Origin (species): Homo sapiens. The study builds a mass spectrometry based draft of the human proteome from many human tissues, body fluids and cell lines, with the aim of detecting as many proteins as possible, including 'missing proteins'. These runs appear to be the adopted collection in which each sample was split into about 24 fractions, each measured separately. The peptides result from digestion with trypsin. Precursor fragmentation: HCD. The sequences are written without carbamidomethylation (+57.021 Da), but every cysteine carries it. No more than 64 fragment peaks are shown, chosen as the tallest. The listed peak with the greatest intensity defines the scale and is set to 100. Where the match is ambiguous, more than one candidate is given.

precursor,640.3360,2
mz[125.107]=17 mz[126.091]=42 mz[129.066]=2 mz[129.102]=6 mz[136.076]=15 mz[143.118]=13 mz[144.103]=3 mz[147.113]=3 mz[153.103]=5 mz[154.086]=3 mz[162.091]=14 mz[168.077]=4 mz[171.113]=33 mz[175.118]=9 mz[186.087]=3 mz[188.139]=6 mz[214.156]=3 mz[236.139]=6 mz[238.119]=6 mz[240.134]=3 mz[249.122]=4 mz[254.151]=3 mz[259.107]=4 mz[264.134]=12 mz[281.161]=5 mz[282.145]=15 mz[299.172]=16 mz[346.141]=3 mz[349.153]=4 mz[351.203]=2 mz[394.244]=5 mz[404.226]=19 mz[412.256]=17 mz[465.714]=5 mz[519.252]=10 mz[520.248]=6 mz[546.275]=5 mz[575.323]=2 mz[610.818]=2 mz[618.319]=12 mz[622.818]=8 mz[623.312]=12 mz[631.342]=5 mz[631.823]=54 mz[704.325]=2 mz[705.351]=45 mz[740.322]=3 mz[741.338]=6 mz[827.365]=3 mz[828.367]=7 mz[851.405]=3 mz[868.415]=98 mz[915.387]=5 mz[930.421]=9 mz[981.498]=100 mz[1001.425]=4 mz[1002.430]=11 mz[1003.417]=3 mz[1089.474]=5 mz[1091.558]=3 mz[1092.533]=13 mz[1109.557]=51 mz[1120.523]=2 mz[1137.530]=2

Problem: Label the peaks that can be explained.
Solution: 175.12 is y1 +R; 404.23 is y3 +QT; 519.25 is y4 +D; 618.32 is y5 +V; 705.35 is y6 +S; 868.42 is y7 +Y; 981.50 is y8 +I; 1109.56 is y9 +Q; 171.11 is b1 +(ac)-K; 299.17 is b2 +Q; 412.26 is b3 +I; 575.32 is b4 +Y; 1092.53 is y9-17; 546.28 is y9-18^2+; 281.16 is b2-18; 282.15 is b2-17; 394.24 is b3-18; 143.12 is a1; 631.82 is parent-17^2+; 136.08 is imm Y

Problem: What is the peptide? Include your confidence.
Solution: (ac)-KQIYSVDQTR
Assignment confidence: confident, 99%
Lower-ranked matches: nothing close